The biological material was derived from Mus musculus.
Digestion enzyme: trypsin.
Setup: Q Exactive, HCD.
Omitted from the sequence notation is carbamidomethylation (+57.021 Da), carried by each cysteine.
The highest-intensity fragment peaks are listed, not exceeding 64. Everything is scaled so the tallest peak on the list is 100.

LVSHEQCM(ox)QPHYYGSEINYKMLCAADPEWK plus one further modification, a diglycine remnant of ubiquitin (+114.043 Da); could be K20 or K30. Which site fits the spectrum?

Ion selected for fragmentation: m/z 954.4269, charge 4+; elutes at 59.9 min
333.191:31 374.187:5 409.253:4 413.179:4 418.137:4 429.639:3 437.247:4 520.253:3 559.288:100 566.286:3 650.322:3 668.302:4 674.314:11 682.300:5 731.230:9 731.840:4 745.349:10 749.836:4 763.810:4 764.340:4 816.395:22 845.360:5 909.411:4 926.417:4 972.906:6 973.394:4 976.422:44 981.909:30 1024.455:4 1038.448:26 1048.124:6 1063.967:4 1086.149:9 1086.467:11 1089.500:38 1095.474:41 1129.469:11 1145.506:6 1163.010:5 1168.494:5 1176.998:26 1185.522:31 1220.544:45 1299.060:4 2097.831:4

The site is K20, that is, LVSHEQCM(ox)QPHYYGSEINYK(gg)MLCAADPEWK. On the basis of y4 at 559.288, y8 at 976.422 and y10 at 1220.544, the site that fits is K20, not K30.

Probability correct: 99%
Interpreted peaks:
m/z 333.191: y2
m/z 559.288: y4
m/z 674.314: y5
m/z 745.349: y6
m/z 816.395: y7
m/z 976.422: y8
m/z 1089.500: y9
m/z 1220.544: y10
m/z 731.840: y11(2+)
m/z 437.247: b4
m/z 566.286: b5
m/z 1129.469: b9
m/z 682.300: b11(2+)
m/z 845.360: b13(2+)
m/z 981.909: b16(2+)
m/z 1038.448: b17(2+)
m/z 1095.474: b18(2+)
m/z 1176.998: b19(2+)
m/z 909.411: b21(3+)
m/z 1086.149: b26(3+)
m/z 972.906: b16-H2O(2+)
m/z 973.394: b16-NH3(2+)
m/z 1086.467: b18-H2O(2+)
m/z 1168.494: b19-NH3(2+)
m/z 409.253: a4
m/z 374.187: internal K(gg)M
m/z 413.179: internal PEW
m/z 418.137: internal EQC
m/z 520.253: internal NYK(gg)